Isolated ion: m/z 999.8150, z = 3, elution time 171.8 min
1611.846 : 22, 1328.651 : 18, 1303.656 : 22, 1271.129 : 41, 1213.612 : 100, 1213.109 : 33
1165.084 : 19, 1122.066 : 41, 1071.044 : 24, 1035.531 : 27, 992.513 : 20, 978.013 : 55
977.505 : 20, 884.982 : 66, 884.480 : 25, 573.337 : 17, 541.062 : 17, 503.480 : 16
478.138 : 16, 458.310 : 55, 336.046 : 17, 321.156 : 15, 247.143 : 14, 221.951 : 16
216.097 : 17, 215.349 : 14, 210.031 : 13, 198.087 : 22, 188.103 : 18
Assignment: NTQDNPSTADADRPLVYFGSFQDLLGR - 90%
Mods: none
Elemental formula: C130H197N37O45
Mass error: -1.1 ppm
Bonds covered: 8 of 26
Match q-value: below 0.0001
Protein: Type III restriction system endonuclease, putative (CT1161, Q8KD93)
Location: 216-242
Species: Chlorobaculum tepidum
Neutral mass: 2996.423 Da
Fragment assignments: 458.31: y4+; 573.34: y5+; 992.51: y9+; 1611.85: y14+; 884.48: y15++; 977.51: y17++; 1213.11: y22++; 216.10: b2+; 198.09: b2-H2O+; 188.10: a2+

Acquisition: The analysed material came from Chlorobaculum tepidum TLS. Lysis in S-TRAP buffer, TCEP/IAA, S-TRAP digestion, C18 desalting; nanoLC (C18, 45 min gradient for globules, 180 min for cells) on Orbitrap Fusion Lumos, DDA, HCD. Conditions of this sample: material: whole cell lysate; time: 40 hours post incubation. The enzyme used for digestion was trypsin. Fragmentation: HCD.